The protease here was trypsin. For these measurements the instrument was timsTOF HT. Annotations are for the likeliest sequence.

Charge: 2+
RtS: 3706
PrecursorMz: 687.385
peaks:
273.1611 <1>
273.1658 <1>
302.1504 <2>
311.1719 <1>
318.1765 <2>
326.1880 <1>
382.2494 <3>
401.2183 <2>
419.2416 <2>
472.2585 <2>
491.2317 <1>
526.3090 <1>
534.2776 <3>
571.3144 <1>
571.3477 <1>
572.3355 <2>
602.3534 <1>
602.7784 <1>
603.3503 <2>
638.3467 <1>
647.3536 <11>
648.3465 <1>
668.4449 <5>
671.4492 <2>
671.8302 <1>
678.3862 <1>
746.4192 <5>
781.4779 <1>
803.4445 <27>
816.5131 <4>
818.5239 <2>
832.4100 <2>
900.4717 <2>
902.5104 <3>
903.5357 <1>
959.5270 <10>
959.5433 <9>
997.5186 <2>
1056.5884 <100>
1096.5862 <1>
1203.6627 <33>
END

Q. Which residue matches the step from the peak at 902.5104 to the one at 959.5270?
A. The residue matching the gap of 57.0166 is glycine (G), residue mass 57.0215.

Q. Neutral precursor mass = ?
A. Using (m/z − 1.00728) × 2, the mass is 1372.755 Da.

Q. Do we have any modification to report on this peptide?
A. No, none to report.

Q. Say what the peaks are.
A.
ion	m/z
y3 +MLR	419.2416
y4 +D	534.2776
y5 +L	647.3536
y6 +V	746.4192
y7 +G	803.4445
y8 +V	902.5104
y9 +G	959.5270
y10 +P	1056.5884
y11 +F	1203.6627
b3 +VAF	318.1765
b5 +PG	472.2585
b6 +V	571.3144
parent-H2O^2	678.3862
internal FPG	302.1504
internal PGVG	311.1719
internal FPGV	401.2183

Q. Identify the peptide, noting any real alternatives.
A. VAFPGVGVLDMLR (99%)

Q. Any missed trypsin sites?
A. None were missed.

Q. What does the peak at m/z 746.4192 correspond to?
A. m/z: 746.4192 | Ion: y6 | Description: the last 6 residues (VLDMLR), charge 1+

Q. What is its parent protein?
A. prolyl oligopeptidase (D1632_01215, A0A3M7LGG9), residues 573 to 585; number of other genes with the same peptide: 1.

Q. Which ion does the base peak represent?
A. Ion: y10. m/z: 1056.5884. Corresponds to the last 10 residues (PGVGVLDMLR), charge 1+.